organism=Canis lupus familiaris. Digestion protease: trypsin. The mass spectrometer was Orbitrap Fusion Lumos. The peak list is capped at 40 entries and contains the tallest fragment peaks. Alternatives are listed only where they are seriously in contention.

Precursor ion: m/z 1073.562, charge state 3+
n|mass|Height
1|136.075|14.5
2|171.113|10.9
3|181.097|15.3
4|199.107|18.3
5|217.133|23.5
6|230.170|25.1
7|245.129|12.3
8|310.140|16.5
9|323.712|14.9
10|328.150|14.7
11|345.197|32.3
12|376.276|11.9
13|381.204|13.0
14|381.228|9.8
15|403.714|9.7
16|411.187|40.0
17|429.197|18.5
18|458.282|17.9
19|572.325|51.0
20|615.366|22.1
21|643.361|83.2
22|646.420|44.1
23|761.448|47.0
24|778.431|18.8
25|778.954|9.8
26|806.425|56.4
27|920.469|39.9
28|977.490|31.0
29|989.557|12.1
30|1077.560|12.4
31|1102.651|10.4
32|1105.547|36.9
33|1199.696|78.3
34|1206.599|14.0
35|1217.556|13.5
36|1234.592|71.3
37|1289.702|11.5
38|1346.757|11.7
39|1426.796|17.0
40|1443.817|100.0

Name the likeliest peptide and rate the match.
[TMT6plex]-DINAYNGQEPTETLPFPIIDDK[TMT6plex]NR
ID confidence: very high, 99%
Also possible: n/a

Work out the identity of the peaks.
1443.82 → y10
643.36 → b4
1199.70 → y8
1234.59 → b9
806.43 → b5
572.33 → b3
761.45 → y4
646.42 → y3
920.47 → b6
1105.55 → b8
345.20 → b1
977.49 → b7
230.17 → intact tag
217.13 → internal PF-CO
615.37 → a4
778.43 → a5
429.20 → internal PTET
199.11 → internal PT
458.28 → b2
1426.80 → y10-NH3
310.14 → internal EPT-H2O
181.10 → internal PT-H2O
323.71 → y3^2
328.15 → internal EPT
136.08 → Y immonium
1206.60 → a9
1217.56 → b9-NH3
1077.56 → a8
245.13 → internal PF
989.56 → y6
1346.76 → y9
171.11 → internal PT-CO
1102.65 → y7
381.23 → y4^2
778.95 → y11^2